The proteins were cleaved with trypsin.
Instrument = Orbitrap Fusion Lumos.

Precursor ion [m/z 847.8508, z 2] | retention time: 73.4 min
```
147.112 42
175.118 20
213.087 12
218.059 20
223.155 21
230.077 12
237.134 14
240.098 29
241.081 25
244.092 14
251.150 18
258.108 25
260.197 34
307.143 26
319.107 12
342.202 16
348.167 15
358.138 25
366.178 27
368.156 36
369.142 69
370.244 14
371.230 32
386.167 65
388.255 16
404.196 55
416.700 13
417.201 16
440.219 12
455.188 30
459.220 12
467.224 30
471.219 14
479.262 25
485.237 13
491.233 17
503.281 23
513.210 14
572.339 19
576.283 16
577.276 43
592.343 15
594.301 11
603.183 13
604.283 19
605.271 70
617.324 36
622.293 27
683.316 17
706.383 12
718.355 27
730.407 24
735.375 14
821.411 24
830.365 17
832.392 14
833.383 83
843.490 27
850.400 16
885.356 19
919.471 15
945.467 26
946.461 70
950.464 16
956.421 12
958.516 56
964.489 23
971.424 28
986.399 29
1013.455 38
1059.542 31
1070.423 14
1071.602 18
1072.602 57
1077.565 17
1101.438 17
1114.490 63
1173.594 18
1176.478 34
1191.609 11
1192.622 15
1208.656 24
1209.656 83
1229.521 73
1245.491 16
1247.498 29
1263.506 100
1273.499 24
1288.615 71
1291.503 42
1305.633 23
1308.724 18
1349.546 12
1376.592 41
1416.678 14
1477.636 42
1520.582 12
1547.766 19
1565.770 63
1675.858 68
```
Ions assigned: none made
Candidate: unassigned